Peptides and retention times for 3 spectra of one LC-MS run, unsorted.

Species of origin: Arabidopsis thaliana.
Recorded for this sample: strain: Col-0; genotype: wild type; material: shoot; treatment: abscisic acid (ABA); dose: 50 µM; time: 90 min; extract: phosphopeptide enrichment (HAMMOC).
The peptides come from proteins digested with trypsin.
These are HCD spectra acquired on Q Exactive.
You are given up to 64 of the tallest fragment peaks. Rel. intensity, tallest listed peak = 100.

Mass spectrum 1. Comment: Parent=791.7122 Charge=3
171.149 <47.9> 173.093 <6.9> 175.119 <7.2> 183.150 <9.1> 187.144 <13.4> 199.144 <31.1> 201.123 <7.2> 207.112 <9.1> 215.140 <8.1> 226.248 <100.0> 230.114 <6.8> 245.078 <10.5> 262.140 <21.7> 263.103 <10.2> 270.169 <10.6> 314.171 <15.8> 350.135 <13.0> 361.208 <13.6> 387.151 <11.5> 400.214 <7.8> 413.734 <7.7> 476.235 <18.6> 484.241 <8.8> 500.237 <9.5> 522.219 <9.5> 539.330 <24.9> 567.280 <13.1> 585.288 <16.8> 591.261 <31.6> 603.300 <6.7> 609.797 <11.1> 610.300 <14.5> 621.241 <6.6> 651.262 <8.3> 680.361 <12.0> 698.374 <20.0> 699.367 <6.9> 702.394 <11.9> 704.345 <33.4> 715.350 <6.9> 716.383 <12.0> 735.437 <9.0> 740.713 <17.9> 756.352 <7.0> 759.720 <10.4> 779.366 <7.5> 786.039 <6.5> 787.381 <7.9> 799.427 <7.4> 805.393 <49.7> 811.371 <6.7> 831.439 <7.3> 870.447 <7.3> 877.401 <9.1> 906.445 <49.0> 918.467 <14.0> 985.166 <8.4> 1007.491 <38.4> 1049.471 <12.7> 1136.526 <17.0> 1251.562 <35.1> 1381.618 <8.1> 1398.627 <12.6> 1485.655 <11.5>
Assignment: VVDSTTITASFDETTTLDDVDK [0.99]
Fragment annotation:
* 262.140 = y2
* 361.208 = y3
* 476.235 = y4
* 591.261 = y5
* 704.345 = y6
* 805.393 = y7
* 906.445 = y8
* 1007.491 = y9
* 1136.526 = y10
* 1251.562 = y11
* 1398.627 = y12
* 1485.655 = y13
* 199.144 = b2
* 314.171 = b3
* 603.300 = b6
* 716.383 = b7
* 787.381 = y7-H2O
* 877.401 = y16-NH3(2+)
* 484.241 = b5-H2O
* 585.288 = b6-H2O
* 698.374 = b7-H2O
* 799.427 = b8-H2O
* 171.149 = a2
* 786.039 = p-NH3(3+)
* 173.093 = int(TA)
* 187.144 = int(TI-CO)
* 215.140 = int(TI)
* 245.078 = int(DE)
* 263.103 = int(FD)
* 350.135 = int(SFD)
Recorded at 96.7 min

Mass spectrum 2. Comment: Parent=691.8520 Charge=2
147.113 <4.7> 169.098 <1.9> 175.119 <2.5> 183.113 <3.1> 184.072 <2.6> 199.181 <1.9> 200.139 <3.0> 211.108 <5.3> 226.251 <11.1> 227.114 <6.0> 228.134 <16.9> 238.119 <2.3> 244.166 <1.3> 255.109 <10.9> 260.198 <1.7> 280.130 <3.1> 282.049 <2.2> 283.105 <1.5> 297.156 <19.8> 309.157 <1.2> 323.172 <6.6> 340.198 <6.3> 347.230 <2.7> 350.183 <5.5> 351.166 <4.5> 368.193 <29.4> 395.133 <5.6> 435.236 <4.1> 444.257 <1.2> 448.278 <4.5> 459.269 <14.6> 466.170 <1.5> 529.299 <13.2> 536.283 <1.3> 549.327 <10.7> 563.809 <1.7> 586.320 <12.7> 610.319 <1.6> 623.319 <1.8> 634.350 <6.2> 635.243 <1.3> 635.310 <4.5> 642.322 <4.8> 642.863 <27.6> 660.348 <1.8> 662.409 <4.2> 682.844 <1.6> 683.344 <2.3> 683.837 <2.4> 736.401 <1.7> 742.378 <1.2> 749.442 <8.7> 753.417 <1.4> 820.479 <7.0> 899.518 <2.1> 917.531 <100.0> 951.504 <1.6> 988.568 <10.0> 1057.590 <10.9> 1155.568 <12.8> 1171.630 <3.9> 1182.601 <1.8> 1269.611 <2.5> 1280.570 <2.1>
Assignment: INS(ph)APASITTSLK [0.99]
Fragment annotation:
* 147.113 = y1
* 260.198 = y2
* 347.230 = y3
* 448.278 = y4
* 549.327 = y5
* 662.409 = y6
* 749.442 = y7
* 820.479 = y8
* 917.531 = y9
* 459.269 = y9(2+)
* 988.568 = y10
* 1155.568 = y11
* 1269.611 = y12
* 635.310 = y12(2+)
* 228.134 = b2
* 395.133 = b3
* 466.170 = b4
* 899.518 = y9-H2O
* 1057.590 = y11-H3PO4
* 529.299 = y11-H3PO4(2+)
* 1171.630 = y12-H3PO4
* 586.320 = y12-H3PO4(2+)
* 211.108 = b2-NH3
* 297.156 = b3-H3PO4
* 368.193 = b4-H3PO4
* 536.283 = b6-H3PO4
* 623.319 = b7-H3PO4
* 736.401 = b8-H3PO4
* 200.139 = a2
* 642.863 = p-H3PO4(2+)
* 682.844 = p-H2O(2+)
* 683.344 = p-NH3(2+)
* 169.098 = int(AP)
* 282.049 = int(NS(ph))
Recorded at 65.0 min

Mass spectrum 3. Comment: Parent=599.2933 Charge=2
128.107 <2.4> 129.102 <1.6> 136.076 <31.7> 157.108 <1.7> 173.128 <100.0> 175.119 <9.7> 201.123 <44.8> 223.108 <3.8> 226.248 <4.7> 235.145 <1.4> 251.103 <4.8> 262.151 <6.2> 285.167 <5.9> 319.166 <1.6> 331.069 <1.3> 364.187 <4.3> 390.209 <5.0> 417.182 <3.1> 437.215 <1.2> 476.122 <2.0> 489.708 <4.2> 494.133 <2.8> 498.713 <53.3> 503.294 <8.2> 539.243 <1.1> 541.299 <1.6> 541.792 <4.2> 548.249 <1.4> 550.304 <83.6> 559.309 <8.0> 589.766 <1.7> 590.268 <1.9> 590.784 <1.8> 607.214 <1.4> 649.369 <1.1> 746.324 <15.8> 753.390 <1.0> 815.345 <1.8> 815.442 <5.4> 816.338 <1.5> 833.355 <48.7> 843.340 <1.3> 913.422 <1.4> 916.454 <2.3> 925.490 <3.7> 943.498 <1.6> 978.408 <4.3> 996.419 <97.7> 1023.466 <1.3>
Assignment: RQPS(ph)LVFDR [0.99]
Fragment annotation:
* 175.119 = y1
* 437.215 = y3
* 649.369 = y5
* 913.422 = y7
* 285.167 = b2
* 1023.466 = b8
* 157.108 = y1-H2O
* 815.442 = y7-H3PO4
* 943.498 = y8-H3PO4
* 925.490 = b8-H3PO4
* 550.304 = p-H3PO4(2+)
* 590.784 = p-NH3(2+)
Recorded at 48.8 min